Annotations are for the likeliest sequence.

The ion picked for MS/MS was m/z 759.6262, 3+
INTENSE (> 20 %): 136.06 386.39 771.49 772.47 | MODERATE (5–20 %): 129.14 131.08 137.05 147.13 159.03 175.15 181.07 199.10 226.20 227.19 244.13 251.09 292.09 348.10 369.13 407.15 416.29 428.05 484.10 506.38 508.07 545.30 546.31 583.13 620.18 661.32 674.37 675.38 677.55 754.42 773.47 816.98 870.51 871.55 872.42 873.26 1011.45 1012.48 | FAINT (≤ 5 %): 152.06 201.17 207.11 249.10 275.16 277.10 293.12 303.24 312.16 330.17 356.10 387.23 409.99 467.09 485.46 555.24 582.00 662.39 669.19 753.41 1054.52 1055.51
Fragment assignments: 175.15: y1 +R; 303.24: y2 +K; 152.06: y2 2+; 416.29: y3 +L; 545.30: y4 +E; 674.37: y5 +E; 771.49: y6 +P; 386.39: y6 2+; 870.51: y7 +V; 677.55: y11 2+; 816.98: y13 2+ +YD; 159.03: b2 +SA; 754.42: y6-NH3; 1054.52: y9-H3PO4; 131.08: a2; 136.06: imm. Y; 546.31: y4 M+1; 675.38: y5 M+1; 772.47: y6 M+1; 1055.51: y9-H3PO4 M+1
Peptide candidates:
1. SAY(+79.97)QDYDSDS(+79.97)DVPEELKR [0.30]
2. SAY(+79.97)QDYDS(+79.97)DSDVPEELKR [0.15]
3. S(+79.97)AYQDYDSDS(+79.97)DVPEELKR [0.15]
4. SAYQDYDS(+79.97)DS(+79.97)DVPEELKR [0.10]
Positional isomers that this scan does not fully resolve.

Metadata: The biological source of the sample is Mus musculus. Instrument = Orbitrap Fusion Lumos. Expect fragment mass errors of up to 0.5 m/z.